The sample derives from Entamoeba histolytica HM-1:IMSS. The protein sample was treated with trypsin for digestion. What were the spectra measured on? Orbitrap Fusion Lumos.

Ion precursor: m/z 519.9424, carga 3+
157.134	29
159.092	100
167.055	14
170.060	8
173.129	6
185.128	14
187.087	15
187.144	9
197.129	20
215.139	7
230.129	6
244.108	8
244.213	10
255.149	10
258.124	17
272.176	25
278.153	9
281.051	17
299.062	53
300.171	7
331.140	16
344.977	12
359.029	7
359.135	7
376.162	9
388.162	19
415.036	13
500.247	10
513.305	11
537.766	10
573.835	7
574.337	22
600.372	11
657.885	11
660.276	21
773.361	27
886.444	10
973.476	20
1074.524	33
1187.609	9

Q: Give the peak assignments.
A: a(2) 157.134 | imm(W) 159.092 | b(2) 185.128 | internal LT-CO 187.144 | internal LT-H2O 197.129 | internal LT 215.139 | internal AW-CO 230.129 | internal AW 258.124 | internal WL-CO 272.176 | internal WL 300.171 | y(4) 500.247 | y(9)++ 537.766 | y(5) 660.276 | y(6) 773.361 | y(7) 886.444 | y(8) 973.476 | y(9) 1074.524 | y(10) 1187.609

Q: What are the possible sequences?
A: LAWLTSIIC[Carbamidomethyl]HSEK
Probability: 99%

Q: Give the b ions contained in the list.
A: b2.

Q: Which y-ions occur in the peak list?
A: y4, y5, y6, y7, y8, y9 and y10.

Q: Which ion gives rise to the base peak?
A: The ion observed at m/z 159.092 is imm(W). It represents the immonium ion of tryptophan.